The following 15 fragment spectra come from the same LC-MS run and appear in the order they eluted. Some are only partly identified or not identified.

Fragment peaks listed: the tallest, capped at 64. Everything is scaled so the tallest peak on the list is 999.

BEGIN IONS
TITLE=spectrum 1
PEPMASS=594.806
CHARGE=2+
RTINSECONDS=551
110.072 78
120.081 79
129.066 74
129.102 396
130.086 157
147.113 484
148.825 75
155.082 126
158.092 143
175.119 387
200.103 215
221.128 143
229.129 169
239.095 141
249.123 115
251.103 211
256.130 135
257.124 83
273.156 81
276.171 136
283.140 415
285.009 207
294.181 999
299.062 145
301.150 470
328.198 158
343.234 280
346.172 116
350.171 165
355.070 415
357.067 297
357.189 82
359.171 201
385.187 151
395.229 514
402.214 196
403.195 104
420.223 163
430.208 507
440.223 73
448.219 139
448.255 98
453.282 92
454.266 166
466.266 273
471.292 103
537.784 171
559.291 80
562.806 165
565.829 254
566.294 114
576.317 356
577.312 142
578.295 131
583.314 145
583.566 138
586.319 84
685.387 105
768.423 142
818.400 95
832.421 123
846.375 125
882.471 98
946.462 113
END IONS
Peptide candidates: no confident match

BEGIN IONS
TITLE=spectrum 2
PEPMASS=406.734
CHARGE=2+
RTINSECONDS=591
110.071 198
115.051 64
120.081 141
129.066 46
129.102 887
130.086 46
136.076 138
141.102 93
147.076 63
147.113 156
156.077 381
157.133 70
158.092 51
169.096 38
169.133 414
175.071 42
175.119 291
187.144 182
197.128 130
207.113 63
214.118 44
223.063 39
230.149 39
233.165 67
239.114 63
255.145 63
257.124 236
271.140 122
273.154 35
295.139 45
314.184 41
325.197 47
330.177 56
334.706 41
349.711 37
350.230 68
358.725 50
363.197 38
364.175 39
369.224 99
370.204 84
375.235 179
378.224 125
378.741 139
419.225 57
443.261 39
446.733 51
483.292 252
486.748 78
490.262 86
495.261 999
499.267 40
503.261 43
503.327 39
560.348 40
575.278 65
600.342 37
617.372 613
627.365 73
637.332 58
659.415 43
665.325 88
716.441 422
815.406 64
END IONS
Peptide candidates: no peptide assigned

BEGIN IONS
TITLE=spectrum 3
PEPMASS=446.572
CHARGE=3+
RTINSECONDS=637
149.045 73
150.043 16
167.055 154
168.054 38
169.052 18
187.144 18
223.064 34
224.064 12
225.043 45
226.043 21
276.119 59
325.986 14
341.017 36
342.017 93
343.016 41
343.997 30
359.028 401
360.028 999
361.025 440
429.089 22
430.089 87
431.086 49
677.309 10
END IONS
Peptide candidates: unidentified

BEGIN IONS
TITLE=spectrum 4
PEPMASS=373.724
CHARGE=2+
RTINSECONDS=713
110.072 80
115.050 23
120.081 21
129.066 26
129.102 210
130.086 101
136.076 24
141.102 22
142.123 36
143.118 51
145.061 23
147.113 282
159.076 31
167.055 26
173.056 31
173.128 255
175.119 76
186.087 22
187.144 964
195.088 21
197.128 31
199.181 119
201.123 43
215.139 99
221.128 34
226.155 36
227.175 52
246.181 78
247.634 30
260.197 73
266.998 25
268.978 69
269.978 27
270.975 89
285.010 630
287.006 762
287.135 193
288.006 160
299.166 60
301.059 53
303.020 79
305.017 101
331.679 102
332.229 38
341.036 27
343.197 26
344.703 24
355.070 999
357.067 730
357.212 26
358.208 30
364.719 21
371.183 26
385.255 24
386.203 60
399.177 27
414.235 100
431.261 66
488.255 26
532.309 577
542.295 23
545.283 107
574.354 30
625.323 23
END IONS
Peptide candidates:
* TITGQVK (prob. 0.50)
Assignments:
129.102  y(1)-H2O
130.086  y(1)-NH3
147.113  y(1)
187.144  a(2)
197.128  b(2)-H2O
215.139  b(2)
246.181  y(2)
287.135  internal TGQ
357.212  y(3)-NH3
364.719  precursor-H2O++
386.203  internal TGQV
414.235  y(4)-NH3
431.261  y(4)
532.309  y(5)

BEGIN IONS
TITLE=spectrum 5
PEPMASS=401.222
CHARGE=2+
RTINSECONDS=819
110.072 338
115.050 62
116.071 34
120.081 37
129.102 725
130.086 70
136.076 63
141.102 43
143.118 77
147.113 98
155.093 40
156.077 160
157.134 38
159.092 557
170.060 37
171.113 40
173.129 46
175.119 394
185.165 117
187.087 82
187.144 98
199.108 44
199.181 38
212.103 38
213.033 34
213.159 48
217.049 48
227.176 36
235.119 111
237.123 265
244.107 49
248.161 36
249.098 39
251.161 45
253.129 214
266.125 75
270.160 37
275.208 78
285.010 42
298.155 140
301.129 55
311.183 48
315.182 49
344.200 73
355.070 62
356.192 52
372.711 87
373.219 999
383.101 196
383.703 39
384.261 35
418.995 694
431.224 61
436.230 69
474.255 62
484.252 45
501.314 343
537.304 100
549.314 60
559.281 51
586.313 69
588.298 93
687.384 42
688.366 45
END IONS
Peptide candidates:
* GGWKPTR (prob. 0.75)
Assignments:
115.050  b(2)
159.092  imm W
175.119  y(1)
251.161  y(4)++
301.129  b(3)
344.200  y(5)++
356.192  y(3)-NH3
372.711  y(6)++
373.219  y(3)
501.314  y(4)

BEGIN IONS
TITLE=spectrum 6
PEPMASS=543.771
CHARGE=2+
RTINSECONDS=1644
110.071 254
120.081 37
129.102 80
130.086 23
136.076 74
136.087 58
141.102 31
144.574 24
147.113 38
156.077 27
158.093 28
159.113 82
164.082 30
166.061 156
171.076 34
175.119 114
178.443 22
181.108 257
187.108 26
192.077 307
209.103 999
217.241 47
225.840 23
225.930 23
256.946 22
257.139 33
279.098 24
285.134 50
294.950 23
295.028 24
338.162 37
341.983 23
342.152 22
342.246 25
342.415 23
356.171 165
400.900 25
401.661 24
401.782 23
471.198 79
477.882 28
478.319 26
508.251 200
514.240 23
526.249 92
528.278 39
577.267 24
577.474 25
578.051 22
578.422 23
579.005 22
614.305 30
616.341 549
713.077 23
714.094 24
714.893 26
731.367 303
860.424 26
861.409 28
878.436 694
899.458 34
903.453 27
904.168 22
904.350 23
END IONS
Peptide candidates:
* AHFDAPSSVR (prob. 0.90)
Assignments:
110.071  imm H
120.081  imm F
158.093  y(1)-NH3
159.113  internal SV-CO
175.119  y(1)
181.108  a(2)
187.108  internal SV
209.103  b(2)
257.139  internal HF-CO
285.134  internal HF
338.162  b(3)-H2O
356.171  b(3)
471.198  b(4)
508.251  y(9)++
528.278  y(5)-NH3
616.341  y(6)
731.367  y(7)
860.424  y(8)-H2O
861.409  y(8)-NH3
878.436  y(8)

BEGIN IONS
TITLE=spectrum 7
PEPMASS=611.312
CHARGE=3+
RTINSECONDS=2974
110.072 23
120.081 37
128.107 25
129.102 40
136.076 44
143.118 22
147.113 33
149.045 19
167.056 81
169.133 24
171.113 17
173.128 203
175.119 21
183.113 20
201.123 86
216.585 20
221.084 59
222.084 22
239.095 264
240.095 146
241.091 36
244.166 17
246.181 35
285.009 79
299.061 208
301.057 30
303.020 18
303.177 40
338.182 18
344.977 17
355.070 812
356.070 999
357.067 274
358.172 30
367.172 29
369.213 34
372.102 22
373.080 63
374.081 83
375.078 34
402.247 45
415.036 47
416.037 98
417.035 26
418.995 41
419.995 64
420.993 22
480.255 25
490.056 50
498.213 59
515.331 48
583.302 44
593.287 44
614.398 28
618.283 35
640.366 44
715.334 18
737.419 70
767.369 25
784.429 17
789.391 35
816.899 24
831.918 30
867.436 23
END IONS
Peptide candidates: none found

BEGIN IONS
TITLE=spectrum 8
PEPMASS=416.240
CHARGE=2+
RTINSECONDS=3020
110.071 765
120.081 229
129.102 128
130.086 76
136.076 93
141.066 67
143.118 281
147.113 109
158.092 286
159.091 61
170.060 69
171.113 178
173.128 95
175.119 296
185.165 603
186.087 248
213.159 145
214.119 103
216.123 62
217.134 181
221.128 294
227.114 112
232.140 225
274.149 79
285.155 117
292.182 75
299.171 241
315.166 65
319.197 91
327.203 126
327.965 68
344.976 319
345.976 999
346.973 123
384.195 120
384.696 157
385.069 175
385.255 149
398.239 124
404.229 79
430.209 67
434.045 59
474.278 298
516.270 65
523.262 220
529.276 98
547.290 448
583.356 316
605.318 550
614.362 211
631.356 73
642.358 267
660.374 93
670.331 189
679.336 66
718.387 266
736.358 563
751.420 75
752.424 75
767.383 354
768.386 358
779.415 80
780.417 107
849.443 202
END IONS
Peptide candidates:
* ISVQWAK (prob. 0.75)
Assignments:
129.102  y(1)-H2O
130.086  y(1)-NH3
147.113  y(1)
159.091  imm W
173.128  a(2)
404.229  y(3)
631.356  y(5)
718.387  y(6)
Apparently also in the isolation window: ISRPTSLHPFNAYR, 4+, precursor 415.47. Ions: y(1) 175.119, y(4) 523.262, b(6) 642.358, y(5) 670.331, y(6) 767.383

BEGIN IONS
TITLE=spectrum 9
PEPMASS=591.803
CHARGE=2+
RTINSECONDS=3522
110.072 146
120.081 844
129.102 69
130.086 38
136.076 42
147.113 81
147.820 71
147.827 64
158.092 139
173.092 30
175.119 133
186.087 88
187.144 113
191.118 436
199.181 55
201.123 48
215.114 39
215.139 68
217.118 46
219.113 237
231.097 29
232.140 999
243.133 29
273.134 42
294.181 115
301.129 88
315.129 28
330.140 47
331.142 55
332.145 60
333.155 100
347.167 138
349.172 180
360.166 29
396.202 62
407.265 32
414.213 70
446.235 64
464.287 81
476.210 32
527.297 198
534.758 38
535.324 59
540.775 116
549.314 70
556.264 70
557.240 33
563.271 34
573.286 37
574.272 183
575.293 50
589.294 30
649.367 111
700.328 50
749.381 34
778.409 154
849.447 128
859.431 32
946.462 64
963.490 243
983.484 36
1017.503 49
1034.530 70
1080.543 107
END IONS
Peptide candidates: no peptide assigned
Seems to contain ions of: FANAENAGLFK, 2+, precursor 591.30. Ions: y(1) 147.113, b(2) 219.113, y(2) 294.181, b(3) 333.155, y(3) 407.265, y(4) 464.287, y(5) 535.324, y(6) 649.367, y(7) 778.409, y(8) 849.447, y(9) 963.490, y(10) 1034.530

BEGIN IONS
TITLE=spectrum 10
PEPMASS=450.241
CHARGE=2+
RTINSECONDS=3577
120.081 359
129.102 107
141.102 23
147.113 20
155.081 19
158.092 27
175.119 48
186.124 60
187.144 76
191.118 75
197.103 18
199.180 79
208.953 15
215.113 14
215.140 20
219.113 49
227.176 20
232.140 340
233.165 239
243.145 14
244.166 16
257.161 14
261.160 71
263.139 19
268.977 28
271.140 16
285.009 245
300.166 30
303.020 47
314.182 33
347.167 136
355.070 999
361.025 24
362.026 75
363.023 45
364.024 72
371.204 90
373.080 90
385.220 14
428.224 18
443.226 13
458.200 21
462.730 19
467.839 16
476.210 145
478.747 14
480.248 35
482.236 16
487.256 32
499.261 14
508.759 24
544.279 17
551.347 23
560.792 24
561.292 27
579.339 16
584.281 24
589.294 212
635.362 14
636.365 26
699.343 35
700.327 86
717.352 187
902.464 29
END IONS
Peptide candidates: none found

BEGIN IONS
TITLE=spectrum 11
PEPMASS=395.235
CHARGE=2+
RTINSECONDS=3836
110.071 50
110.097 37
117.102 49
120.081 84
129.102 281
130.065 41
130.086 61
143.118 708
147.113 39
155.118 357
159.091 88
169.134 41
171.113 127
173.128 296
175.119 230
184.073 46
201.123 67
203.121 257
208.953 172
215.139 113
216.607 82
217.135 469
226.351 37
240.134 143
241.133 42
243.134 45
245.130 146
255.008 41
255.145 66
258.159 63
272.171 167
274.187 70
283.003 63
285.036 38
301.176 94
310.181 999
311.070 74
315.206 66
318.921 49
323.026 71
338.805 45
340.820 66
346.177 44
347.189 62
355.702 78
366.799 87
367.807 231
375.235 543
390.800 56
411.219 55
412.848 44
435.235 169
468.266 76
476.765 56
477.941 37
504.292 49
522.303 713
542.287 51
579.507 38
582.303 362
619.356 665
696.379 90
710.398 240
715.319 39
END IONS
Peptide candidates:
* GLPFTVR (prob. 0.80)
Assignments:
120.081  imm F
143.118  a(2)
171.113  b(2)
173.128  internal TV-CO
175.119  y(1)
201.123  internal TV
217.135  internal PF-CO
245.130  internal PF
274.187  y(2)
301.176  y(5)-H2O++
310.181  y(5)++
346.177  internal PFT
375.235  y(3)
504.292  y(4)-H2O
522.303  y(4)
619.356  y(5)

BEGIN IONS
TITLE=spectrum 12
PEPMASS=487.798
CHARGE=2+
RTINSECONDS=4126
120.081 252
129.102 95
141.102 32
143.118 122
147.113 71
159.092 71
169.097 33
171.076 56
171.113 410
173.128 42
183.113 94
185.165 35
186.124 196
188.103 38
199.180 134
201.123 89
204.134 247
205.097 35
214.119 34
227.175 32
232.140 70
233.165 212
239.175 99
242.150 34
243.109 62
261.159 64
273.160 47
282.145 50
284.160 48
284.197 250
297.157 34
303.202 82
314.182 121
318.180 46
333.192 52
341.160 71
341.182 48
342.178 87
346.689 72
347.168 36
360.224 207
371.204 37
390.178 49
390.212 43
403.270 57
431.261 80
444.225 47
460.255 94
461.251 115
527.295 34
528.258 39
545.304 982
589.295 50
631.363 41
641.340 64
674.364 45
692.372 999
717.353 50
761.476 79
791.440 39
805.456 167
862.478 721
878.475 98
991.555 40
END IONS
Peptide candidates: unidentified

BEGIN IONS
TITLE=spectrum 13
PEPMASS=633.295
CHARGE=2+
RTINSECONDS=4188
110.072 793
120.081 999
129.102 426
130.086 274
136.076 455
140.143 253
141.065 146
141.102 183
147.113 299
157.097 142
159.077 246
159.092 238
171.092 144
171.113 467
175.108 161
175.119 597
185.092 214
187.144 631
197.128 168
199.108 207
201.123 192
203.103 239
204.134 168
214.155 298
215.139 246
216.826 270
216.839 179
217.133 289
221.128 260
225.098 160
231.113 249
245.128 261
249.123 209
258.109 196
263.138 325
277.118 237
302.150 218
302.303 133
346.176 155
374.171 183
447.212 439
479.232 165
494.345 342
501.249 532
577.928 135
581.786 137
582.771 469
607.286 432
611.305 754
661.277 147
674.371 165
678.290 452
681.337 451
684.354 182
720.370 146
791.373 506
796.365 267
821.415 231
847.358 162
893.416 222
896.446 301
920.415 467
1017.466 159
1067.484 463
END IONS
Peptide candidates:
* TPFEIENMER (prob. 0.95)
Assignments:
120.081  imm F
171.113  a(2)
175.119  y(1)
199.108  b(2)
346.176  b(3)
374.171  internal PFE
582.771  y(9)++
678.290  y(5)
791.373  y(6)
920.415  y(7)
1067.484  y(8)

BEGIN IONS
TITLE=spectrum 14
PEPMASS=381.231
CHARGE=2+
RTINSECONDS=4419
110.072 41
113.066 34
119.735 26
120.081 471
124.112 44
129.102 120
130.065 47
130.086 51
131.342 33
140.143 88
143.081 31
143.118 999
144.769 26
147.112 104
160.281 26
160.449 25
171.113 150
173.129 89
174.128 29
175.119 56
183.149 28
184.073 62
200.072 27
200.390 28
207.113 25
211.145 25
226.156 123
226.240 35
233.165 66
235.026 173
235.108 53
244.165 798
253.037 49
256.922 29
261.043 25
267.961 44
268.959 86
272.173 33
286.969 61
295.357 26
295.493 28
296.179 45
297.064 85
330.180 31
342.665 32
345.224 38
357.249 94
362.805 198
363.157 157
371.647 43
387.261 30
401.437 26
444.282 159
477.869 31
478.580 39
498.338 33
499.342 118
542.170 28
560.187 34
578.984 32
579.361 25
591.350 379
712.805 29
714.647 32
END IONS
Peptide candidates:
* GIFSLPK (prob. 0.85)
Assignments:
120.081  imm F
129.102  y(1)-H2O
130.086  y(1)-NH3
143.118  a(2)
147.112  y(1)
171.113  b(2)
183.149  internal LP-CO
207.113  internal FS-CO
211.145  internal LP
226.156  y(2)-H2O
235.108  internal FS
244.165  y(2)
296.179  y(5)++
357.249  y(3)
444.282  y(4)
591.350  y(5)

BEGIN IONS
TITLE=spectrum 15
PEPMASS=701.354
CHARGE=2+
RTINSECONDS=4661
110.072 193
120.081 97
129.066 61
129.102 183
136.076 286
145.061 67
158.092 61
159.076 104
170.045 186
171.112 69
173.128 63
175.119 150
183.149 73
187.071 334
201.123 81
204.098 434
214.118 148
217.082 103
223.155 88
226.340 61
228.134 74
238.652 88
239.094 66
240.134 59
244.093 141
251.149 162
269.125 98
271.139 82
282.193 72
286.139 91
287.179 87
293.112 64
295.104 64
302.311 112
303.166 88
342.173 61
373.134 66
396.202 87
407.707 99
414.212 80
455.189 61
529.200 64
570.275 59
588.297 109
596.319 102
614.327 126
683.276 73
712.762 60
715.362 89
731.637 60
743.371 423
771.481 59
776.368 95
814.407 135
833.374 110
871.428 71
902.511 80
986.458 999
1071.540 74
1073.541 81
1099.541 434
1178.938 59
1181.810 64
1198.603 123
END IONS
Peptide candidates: not identified

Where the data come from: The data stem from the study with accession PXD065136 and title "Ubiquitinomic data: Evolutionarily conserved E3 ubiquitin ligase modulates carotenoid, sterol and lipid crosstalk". Sample origin: Phaffia rhodozyma. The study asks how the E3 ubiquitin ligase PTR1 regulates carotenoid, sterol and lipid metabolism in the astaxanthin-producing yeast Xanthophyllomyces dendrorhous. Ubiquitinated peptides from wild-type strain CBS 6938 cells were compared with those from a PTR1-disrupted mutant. Experimental condition: strain: CBS 6938; genotype: wild type; material: cells; time: 12 h culture; extract: K-ε-GG ubiquitin remnant peptide enrichment. Cleavage enzyme: trypsin. The peptide ions were fragmented by HCD; the mass spectrometer was Q Exactive HF-X.